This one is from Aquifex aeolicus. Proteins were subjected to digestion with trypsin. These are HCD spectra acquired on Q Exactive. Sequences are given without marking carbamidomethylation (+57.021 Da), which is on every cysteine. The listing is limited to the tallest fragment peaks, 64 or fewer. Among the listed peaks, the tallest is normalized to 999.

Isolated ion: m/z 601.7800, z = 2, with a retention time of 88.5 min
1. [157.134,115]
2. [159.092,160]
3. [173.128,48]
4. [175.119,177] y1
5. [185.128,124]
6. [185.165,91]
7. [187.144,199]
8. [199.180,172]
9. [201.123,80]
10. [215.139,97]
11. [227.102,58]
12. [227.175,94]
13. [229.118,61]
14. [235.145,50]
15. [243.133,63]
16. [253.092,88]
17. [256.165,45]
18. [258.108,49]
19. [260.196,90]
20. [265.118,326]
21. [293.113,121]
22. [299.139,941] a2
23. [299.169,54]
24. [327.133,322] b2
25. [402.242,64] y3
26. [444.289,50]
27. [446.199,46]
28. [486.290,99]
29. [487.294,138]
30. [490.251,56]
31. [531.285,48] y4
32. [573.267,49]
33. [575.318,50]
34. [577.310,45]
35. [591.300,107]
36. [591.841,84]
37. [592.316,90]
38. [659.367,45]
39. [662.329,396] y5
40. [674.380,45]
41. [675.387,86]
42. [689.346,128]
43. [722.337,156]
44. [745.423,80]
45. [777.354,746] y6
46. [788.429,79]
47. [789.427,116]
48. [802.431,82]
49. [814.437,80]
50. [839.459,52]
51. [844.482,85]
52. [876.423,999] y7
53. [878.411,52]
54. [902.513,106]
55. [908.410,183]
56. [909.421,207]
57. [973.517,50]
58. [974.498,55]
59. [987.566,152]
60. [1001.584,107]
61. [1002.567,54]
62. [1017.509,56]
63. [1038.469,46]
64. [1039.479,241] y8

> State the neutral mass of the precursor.
Applying (m/z − 1.00728) × 2 yields 1201.545 Da.

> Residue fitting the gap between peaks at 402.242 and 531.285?
The match is glutamate (E): gap 129.043, residue mass 129.043.

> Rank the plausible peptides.
YYVDMENIR (very high, 99%)

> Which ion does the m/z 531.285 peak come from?
m/z 531.285 is y4: the last 4 residues (ENIR), charge 1+.